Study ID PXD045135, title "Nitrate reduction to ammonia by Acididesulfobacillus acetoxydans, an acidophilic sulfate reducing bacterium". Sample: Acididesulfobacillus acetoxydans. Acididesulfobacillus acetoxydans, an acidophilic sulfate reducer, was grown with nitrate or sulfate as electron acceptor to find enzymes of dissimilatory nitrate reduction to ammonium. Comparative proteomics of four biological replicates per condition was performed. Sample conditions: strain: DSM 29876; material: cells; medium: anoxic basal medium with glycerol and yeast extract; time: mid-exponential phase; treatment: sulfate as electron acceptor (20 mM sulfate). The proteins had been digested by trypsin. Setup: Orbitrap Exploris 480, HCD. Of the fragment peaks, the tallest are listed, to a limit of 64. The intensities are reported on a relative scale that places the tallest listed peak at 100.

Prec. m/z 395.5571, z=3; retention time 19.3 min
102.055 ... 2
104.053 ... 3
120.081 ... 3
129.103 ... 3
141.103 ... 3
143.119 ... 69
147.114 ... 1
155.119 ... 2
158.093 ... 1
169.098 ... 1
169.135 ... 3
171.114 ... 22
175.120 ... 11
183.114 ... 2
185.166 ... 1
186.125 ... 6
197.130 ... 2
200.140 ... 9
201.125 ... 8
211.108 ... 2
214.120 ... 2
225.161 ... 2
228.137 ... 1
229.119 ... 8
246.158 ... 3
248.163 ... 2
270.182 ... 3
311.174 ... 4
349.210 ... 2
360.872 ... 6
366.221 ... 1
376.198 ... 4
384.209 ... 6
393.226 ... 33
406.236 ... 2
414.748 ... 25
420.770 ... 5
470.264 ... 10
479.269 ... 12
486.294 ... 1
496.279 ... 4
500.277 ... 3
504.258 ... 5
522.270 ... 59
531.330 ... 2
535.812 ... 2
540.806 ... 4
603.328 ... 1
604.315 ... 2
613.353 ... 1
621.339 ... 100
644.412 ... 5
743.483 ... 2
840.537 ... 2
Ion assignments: {"175.120": "y1", "366.221": "y5^2+", "414.748": "y6^2+", "479.269": "y7^2+", "535.812": "y8^2+", "228.137": "b2", "158.093": "y1-NH3", "500.277": "y3-NH3", "406.236": "y6-NH3^2+", "470.264": "y7-H2O^2+", "211.108": "b2-NH3", "200.140": "a2", "102.055": "immonium E"}
Candidate sequences:
1) NIEPTIWRR, very high
Elemental formula: C53H85N17O14
Mass error: +2.8 ppm
Bond coverage: 5 of 8
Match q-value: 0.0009
Protein match: Plasmid pRiA4b ORF-3 protein (DEACI_1711, A0A8S0VY48)
Location: 11-19
Taxon: Acididesulfobacillus acetoxydans
Order not shown by the fragments: T5-R8
Likely interfering peptide: GIVEFAR [z=2] - b2 171.114, y2 246.158, b3 270.182, y3 393.226, y4 522.270, y5 621.339